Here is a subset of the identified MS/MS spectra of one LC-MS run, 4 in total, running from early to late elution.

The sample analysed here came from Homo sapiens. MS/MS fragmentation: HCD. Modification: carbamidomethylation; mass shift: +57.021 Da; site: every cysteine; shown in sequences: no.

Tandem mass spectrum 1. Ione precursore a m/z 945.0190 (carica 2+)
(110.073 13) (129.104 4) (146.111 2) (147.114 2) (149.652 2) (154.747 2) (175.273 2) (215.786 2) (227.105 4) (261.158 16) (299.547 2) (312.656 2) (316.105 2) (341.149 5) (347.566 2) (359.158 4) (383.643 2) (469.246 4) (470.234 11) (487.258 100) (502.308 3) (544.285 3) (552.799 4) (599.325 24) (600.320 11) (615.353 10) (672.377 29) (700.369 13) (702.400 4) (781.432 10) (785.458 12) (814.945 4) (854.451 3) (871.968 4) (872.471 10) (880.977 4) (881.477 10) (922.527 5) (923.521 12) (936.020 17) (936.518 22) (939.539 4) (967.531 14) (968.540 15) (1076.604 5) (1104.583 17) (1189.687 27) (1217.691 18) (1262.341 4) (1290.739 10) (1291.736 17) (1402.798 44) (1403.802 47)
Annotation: 147.114 (y1); 261.158 (y2); 487.258 (y4); 615.353 (y5); 672.377 (y6); 785.458 (y7); 922.527 (y8); 1189.687 (y11); 1290.739 (y12); 781.432 (y14++); 599.325 (b5); 700.369 (b6); 854.451 (b8); 967.531 (b9); 1104.583 (b10); 552.799 (b10++); 1217.691 (b11); 1402.798 (b13); 814.945 (b15++); 871.968 (b16++); 129.104 (y1-H2O); 469.246 (y4-H2O); 470.234 (y4-NH3); 544.285 (b10-NH3++); 939.539 (a9); 936.020 (precursor-H2O++); 936.518 (precursor-NH3++); 227.105 (PE internal); 341.149 (PEN internal); 110.073 (immonium H); 968.540 (b9 M+1); 1403.802 (b13 M+1)
Sequences that fit: {"LVDRDTPGLHIGKPENK": 0.99}
Mods: none; Precursor error: +3.6 ppm

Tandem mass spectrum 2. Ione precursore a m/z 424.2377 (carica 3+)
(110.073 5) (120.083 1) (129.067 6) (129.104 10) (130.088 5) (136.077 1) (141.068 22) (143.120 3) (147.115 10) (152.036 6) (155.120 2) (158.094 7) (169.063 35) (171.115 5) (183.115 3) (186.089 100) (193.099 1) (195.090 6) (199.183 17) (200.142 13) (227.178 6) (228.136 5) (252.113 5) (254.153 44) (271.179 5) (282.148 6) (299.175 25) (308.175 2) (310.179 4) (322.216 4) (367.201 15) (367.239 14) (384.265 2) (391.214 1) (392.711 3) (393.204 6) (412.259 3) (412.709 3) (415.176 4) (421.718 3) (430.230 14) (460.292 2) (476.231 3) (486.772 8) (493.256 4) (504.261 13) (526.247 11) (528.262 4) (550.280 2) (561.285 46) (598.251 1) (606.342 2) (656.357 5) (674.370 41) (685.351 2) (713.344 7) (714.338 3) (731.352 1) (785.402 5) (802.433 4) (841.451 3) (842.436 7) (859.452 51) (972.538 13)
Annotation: 147.115 (y1); 310.179 (y2); 367.201 (y3); 504.261 (y4); 561.285 (y5); 674.370 (y6); 802.433 (y7); 859.452 (y8); 430.230 (y8++); 972.538 (y9); 486.772 (y9++); 186.089 (b2); 299.175 (b3); 412.259 (b4); 129.104 (y1-H2O); 130.088 (y1-NH3); 785.402 (y7-NH3); 393.204 (y7-NH3++); 421.718 (y8-NH3++); 169.063 (b2-NH3); 282.148 (b3-NH3); 158.094 (a2); 271.179 (a3); 384.265 (a4); 143.120 (LG-CO internal); 171.115 (LG internal); 195.090 (GH internal); 199.183 (IL-CO internal); 200.142 (NI-CO internal); 227.178 (IL internal); 228.136 (NI internal); 252.113 (GHG internal); 308.175 (IGH internal); 415.176 (GHGY internal); 110.073 (immonium H); 136.077 (immonium Y)
Sequences that fit: {"ANILGQIGHGYK": 0.99}
Mods: none; Precursor error: +6.5 ppm

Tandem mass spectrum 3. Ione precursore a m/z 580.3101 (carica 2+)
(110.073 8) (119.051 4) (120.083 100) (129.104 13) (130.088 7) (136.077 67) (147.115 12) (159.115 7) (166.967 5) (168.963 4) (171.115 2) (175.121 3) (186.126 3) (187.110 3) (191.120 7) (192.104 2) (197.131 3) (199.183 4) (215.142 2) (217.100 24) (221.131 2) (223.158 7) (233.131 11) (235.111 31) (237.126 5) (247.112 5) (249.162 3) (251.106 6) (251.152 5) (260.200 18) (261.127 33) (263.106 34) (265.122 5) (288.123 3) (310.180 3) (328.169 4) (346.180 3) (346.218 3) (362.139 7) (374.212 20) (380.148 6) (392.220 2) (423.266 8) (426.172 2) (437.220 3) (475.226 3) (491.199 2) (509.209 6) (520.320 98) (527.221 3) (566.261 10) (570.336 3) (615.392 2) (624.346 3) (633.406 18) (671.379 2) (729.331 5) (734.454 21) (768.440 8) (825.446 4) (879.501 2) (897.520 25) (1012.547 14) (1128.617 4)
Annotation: 147.115 (y1); 260.200 (y2); 423.266 (y3); 520.320 (y4); 633.406 (y5); 734.454 (y6); 897.520 (y7); 1012.547 (y8); 263.106 (b2); 426.172 (b3); 527.221 (b4); 129.104 (y1-H2O); 130.088 (y1-NH3); 879.501 (y7-H2O); 509.209 (b4-H2O); 235.111 (a2); 197.131 (TI-H2O internal); 215.142 (TI internal); 233.131 (PY-CO internal); 237.126 (YT-CO internal); 247.112 (YT-H2O internal); 261.127 (PY internal); 265.122 (YT internal); 362.139 (DYT-H2O internal); 374.212 (IPY internal); 380.148 (DYT internal); 120.083 (immonium F); 136.077 (immonium Y)
Sequences that fit: {"FDYTIPYIK": 0.99}
Mods: none; Precursor error: +8.2 ppm

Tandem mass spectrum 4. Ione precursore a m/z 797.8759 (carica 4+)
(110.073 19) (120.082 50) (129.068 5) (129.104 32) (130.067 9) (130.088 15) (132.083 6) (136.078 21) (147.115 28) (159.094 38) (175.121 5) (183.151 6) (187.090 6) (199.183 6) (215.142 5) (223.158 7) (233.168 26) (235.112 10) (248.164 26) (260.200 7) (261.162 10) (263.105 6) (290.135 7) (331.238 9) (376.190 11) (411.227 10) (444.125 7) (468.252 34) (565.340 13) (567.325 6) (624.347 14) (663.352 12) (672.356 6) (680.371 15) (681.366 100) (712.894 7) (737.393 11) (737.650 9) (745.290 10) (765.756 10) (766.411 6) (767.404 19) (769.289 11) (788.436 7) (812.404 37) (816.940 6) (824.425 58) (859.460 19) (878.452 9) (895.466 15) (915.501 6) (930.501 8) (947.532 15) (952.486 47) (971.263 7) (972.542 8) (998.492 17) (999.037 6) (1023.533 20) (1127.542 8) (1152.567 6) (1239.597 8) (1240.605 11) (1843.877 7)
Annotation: 147.115 (y1); 248.164 (y2); 411.227 (y3); 468.252 (y4); 567.325 (y5); 624.347 (y6); 681.366 (y7); 812.404 (y8); 998.492 (y9); 1127.542 (y10); 1240.605 (y11); 129.104 (y1-H2O); 130.088 (y1-NH3); 663.352 (y7-H2O); 136.078 (immonium Y); 159.094 (immonium W)
Sequences that fit: {"[+42.0106]-M[+15.9949]AKYYASEIAGQTTSKCIEWMGGVGYTK": 0.90}
Mods: acetylation on the N-terminus and oxidation on M1; Precursor error: +2.5 ppm